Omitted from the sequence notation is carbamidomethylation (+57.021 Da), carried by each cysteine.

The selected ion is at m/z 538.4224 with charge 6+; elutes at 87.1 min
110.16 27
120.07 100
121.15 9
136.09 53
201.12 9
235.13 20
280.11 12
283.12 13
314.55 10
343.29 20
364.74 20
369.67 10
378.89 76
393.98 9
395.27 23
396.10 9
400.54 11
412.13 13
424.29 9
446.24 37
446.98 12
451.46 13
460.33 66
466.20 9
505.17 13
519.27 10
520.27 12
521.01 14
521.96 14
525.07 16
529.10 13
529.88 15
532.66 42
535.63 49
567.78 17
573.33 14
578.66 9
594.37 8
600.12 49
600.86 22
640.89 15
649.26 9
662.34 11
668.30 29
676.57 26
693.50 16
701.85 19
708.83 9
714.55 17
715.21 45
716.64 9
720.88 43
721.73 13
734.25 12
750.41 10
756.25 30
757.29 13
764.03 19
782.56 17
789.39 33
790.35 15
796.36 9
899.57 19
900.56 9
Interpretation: HHHTDGAYFGTGFPHM[Oxidation]LFMVHPEYRPK
Confidence: favoured
Not ruled out: HHHTDGAYFGTGFPHMLFM[Oxidation]VHPEYRPK [outside chance]
The site of the modification is ambiguous.
Neutral mass: 3224.491 Da
Peak identities under the best match: 120.07: F immonium; 378.89: b7++; 460.33: b8++; 136.09: Y immonium; 600.12: y14+++; 535.63: precursor-H2O^6; 715.21: b13++; 720.88: y18+++; 789.39: y6; 756.25: b7; 110.16: H immonium; 343.29: b6++; 899.57: y14++; 782.56: y12++; 790.35: y6 isotope; 412.13: b3; 757.29: b7 isotope

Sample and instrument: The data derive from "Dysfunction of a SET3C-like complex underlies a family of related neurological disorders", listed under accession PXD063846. organism=Mus musculus. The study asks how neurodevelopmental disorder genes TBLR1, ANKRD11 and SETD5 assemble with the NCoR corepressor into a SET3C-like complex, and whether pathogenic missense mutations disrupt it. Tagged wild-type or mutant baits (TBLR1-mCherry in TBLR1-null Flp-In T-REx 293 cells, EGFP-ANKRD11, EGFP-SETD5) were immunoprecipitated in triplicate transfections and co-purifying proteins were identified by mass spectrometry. Experimental condition: material: cells; treatment: bait: wild-type EGFP-ANKRD11. Digestion was done with trypsin. Fragmentation | HCD. Fragment masses are of low resolution, good to about 0.5 m/z.